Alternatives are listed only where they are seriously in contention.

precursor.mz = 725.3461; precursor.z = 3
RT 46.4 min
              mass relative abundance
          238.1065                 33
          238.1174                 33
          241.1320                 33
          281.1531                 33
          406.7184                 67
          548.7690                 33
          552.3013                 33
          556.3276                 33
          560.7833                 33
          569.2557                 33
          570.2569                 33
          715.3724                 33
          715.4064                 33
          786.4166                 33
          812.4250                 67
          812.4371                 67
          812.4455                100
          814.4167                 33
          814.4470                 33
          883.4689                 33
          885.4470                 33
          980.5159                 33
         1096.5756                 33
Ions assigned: 715.3724 = y7; 812.4250 = y8; 406.7184 = y8^2; 883.4689 = y9; 980.5159 = y10; 814.4167 = b8; 885.4470 = b9; 548.7690 = b12-H3PO4^2; 786.4166 = a8
Ranked matches:
#1 KVDAEEAAAAAS[+79.9663]PAPAAAEEPK (90%)
Formula: C89H145N24O37P
Calculated mass: 2172.9940 Da
Bonds covered: 6 of 21
Protein: Thioredoxin domain-containing protein (CHLRE_02g093750v5, A0A2K3E1G0)
Neutral mass: 2173.016 Da

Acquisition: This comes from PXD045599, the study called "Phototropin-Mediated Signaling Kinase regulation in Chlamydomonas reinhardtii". Source species: Chlamydomonas reinhardtii. Cell lysis, methanol-chloroform precipitation, trypsin digestion, C18 cleanup, Fe-IMAC phosphopeptide enrichment, nanoUPLC C18 separation, TripleTOF 5600, label-free. Digested with trypsin. The mass spectrometer used for acquisition was TripleTOF 5600.